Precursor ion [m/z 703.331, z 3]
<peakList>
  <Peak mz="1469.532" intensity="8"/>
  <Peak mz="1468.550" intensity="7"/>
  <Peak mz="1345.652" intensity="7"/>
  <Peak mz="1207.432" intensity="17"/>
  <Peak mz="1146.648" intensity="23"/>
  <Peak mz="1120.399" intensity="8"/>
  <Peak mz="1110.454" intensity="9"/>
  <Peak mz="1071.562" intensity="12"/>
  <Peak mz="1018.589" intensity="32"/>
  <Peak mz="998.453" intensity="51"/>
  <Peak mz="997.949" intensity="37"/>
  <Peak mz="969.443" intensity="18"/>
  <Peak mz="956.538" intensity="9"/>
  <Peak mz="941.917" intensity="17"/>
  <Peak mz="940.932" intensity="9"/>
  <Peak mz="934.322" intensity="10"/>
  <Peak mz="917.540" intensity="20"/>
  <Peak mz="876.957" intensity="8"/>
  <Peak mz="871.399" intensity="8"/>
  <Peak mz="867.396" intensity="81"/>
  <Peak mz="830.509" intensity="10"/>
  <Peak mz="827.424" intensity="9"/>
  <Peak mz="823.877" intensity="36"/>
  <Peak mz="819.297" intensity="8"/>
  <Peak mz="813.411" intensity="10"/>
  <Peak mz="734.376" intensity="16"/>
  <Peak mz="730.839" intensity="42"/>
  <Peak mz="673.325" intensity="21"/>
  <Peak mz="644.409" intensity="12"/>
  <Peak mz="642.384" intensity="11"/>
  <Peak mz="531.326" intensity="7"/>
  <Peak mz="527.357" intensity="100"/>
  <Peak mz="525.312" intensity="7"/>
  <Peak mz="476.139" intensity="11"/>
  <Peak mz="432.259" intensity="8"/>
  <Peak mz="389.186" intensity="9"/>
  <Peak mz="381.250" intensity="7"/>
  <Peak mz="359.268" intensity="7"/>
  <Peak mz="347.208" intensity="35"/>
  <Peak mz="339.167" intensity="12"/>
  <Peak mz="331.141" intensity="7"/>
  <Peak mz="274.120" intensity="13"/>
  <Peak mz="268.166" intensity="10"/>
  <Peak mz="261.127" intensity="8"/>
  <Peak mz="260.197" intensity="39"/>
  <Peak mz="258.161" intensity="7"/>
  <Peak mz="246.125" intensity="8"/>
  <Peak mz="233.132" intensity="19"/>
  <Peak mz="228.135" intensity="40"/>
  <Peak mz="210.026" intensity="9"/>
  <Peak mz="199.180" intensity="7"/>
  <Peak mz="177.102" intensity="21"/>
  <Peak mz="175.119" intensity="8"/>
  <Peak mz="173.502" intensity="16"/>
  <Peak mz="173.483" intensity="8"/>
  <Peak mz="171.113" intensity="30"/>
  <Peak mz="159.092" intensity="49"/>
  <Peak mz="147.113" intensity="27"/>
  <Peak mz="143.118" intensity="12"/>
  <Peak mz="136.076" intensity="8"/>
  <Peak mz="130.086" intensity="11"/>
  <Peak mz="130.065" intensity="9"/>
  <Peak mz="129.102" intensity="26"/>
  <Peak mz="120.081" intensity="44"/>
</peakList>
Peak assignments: 120.08 imm. F, 129.10 y1-H2O, 130.09 y1-NH3, 143.12 a2, 147.11 y1, 159.09 imm. W, 171.11 b2, 228.14 b3, 246.13 internal-SW-CO, 260.20 y2, 268.17 internal-PAV, 274.12 internal-SW, 359.27 y3, 381.25 internal-PAVI, 527.36 y5, 642.38 y6, 673.33 y12 2+, 730.84 y13 2+, 823.88 y14 2+, 867.40 y15 2+, 940.93 y16 2+, 956.54 y9, 969.44 y17 2+, 997.95 y18 2+, 998.45 y18 2+ iso1, 1071.56 y10, 1345.65 y12
ID: LGGFSWDNC(+57.02)DEGKDPAVIK [confident, 99%]
Chemical formula: C92H138N24O31S
Calculated monoisotopic mass: 2106.9681 Da
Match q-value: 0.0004
Measured neutral mass: 2106.971 Da

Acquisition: Source species: Mus musculus. The study asks why tumor-associated macrophages cross-present antigens poorly, linking this to hyperactive lysosomal cysteine protease activity, and tests a lysosome-targeted DNA nanodevice (E64-DNA) that inhibits these proteases in mouse tumor models. Proteomics compared whole-cell lysates of M1 and M2 bone marrow-derived macrophages and sorted M1-like and M2-like tumor-associated macrophages. Digestion protease: trypsin. Measured on Orbitrap Fusion Lumos (HCD).